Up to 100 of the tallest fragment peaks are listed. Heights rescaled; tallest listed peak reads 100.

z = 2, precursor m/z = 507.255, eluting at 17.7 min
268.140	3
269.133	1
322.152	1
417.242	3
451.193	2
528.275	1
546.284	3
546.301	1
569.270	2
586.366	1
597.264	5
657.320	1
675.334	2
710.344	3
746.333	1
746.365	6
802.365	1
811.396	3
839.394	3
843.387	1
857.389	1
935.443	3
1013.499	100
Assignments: 417.242 = y3 +LER; 546.284 = y4 +E; 675.334 = y5 +E; 746.365 = y6 +A; 268.140 = b2 +[Gln->pyro-Glu]-QR; 597.264 = b5 +AEE; 710.344 = b6 +L; 839.394 = b7 +E; 528.275 = y4-18; 657.320 = y5-18; 322.152 = b3-17; 451.193 = b4-17; 569.270 = a5; 811.396 = a7; 1013.499 = precursor
Call: [Gln->pyro-Glu]-QRAEELER (secure)
Elemental formula: C41H68N14O16 | Cleavages seen: 6 of 7 | Protein's organism: Caulobacter vibrioides | Neutral mass: 1012.495 Da | Order not shown by the fragments: Q1-R2

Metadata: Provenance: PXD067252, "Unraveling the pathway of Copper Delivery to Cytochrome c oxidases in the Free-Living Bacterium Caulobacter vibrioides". Derived from Caulobacter vibrioides NA1000. Conditions of this sample: strain: NA1000; material: whole cells. Proteins were digested with trypsin. Acquisition instrument: timsTOF Pro.